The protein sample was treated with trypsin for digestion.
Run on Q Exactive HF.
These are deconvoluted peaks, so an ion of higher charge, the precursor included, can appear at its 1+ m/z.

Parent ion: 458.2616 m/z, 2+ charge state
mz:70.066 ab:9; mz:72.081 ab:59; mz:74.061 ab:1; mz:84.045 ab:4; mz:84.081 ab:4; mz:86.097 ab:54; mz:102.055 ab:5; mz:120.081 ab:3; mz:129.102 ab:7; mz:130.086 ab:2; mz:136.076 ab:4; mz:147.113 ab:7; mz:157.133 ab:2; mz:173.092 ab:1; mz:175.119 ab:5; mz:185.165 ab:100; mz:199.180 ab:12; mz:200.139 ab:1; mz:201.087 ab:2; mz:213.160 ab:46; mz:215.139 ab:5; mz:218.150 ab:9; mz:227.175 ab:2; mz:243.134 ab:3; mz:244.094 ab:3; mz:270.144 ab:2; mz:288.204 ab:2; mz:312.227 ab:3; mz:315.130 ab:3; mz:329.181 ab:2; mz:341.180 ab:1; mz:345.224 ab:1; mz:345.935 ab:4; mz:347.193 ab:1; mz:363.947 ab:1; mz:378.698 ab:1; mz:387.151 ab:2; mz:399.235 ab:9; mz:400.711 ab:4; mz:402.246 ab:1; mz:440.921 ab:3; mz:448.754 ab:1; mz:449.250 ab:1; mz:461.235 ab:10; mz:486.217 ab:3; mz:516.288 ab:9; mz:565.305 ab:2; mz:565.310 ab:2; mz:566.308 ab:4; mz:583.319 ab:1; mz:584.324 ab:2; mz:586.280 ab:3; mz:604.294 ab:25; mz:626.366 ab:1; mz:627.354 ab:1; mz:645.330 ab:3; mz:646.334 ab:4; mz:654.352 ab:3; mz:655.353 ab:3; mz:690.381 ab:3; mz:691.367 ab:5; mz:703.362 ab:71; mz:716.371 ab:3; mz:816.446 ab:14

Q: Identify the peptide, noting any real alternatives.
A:
#1 VLVE(me)NEAK [0.90]

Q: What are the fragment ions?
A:
| m/z | ion |
|---|---|
| 147.113 | y_1 |
| 218.150 | y_2 |
| 347.193 | y_3 |
| 461.235 | y_4 |
| 604.294 | y_5 |
| 703.362 | y_6 |
| 816.446 | y_7 |
| 213.160 | b_2 |
| 312.227 | b_3 |
| 129.102 | y_1-H2O |
| 130.086 | y_1-NH3 |
| 200.139 | y_2-H2O |
| 329.181 | y_3-H2O |
| 586.280 | y_5-H2O |
| 185.165 | a_2 |
| 173.092 | internal EA-CO |
| 201.087 | internal EA |
| 215.139 | internal VE(me)-CO |
| 243.134 | internal VE(me) |
| 244.094 | internal NE |
| 315.130 | internal NEA |
| 387.151 | internal E(me)NE |
| 486.217 | internal VE(me)NE |
| 72.081 | V immonium |
| 84.045 | E-H2O immonium |
| 84.081 | K-NH3 immonium |
| 86.097 | L/I immonium |
| 102.055 | E immonium |

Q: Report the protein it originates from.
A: Methylcrotonoyl-CoA carboxylase subunit alpha, mitochondrial (MCCA, Q42523), residues 678 to 685; it is shared, with other genes numbering 2.

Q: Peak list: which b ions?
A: b2 and b3.

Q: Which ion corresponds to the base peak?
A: Ion a_2 is the peak at m/z 185.165: the first 2 residues (VL), charge 1+, minus CO.